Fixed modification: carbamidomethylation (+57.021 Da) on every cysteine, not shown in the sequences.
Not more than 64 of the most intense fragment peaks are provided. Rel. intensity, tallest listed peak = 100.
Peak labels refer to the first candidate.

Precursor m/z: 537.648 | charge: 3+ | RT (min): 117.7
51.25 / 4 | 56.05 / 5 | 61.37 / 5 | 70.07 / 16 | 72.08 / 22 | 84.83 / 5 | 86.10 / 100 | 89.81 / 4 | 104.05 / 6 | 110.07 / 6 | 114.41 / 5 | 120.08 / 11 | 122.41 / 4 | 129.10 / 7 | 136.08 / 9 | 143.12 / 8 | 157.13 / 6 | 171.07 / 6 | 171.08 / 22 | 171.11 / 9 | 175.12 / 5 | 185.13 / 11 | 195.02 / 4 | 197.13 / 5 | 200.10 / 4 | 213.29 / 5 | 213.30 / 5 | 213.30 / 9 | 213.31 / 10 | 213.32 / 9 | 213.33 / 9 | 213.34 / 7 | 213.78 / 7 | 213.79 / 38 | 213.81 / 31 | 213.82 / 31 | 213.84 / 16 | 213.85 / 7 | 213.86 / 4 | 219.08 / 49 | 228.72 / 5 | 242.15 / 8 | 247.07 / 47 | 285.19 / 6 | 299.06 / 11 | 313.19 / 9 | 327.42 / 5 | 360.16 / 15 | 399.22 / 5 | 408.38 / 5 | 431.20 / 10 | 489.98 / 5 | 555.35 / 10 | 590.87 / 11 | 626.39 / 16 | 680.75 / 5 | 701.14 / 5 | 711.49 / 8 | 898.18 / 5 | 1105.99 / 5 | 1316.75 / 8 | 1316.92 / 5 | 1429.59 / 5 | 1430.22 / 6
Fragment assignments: y1 at 175.12, y6 at 711.49, y10^2 at 555.35, y11^2 at 590.87, y12^2 at 626.39, b2 at 247.07, b3 at 360.16, b4 at 431.20, a2 at 219.08, internal-GI-CO at 143.12, internal-IA-CO at 157.13, internal-GI at 171.11, internal-IA at 185.13, internal-AAG at 200.10, internal-AGI at 242.15, internal-IAAG at 313.19, internal-GILD at 399.22, imm P at 70.07, imm V at 72.08, imm L/I at 86.10, imm M at 104.05
Peptide call: DMIAAGILDPLKVVR - high
Molecular formula: C72H127N19O20S
Share of listed intensity explained: 50%
Cleavages seen: 6 of 14
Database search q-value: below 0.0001
Protein match: Hsp60-like protein (CNAG_03891, J9VJ21)
Observed mass: 1609.922 Da

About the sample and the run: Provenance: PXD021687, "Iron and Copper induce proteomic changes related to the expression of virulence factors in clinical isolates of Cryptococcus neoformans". The sample originates from Cryptococcus neoformans VNI. Sample conditions: strain: clinical isolate 2807 (VNI); material: cytoplasmic protein extract of yeast cells; medium: minimal medium. Proteins were subjected to digestion with trypsin. Analysis was carried out on Q Exactive HF.